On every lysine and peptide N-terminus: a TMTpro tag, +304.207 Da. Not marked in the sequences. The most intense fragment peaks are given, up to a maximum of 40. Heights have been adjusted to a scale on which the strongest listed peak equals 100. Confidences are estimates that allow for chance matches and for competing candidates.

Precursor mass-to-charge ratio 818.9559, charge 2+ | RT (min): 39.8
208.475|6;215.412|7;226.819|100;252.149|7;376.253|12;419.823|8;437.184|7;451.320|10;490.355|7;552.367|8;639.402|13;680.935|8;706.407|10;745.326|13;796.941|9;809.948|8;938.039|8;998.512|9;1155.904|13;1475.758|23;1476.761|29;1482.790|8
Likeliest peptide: ATQTYESTK - firm, 99%
Monoisotopic mass: 1635.8965 Da
Explained intensity: 22%
Bond coverage: 5 of 8
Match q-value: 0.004
Protein match: Adenylate cyclase, putative (cyaB, Q6MRJ8)
Location: 210-218
Organism: Bdellovibrio bacteriovorus
Neutral mass: 1635.897 Da
Ions assigned: 639.40 y3 | 376.25 b1 | 451.32 y1 | 706.41 b4 | 998.51 b6 | 552.37 y2 | 809.95 precursor-H2O(2+)

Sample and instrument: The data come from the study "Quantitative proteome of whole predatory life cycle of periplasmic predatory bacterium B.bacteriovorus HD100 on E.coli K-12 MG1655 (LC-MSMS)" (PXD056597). Sampled organism(s): Bdellovibrio bacteriovorus HD100. The sample: strain: HD100 and K-12 MG1655; material: cell pellet; genotype: wild type; medium: Ca/HEPES buffer. The protease here was trypsin. Instrument of acquisition: Orbitrap Fusion Lumos.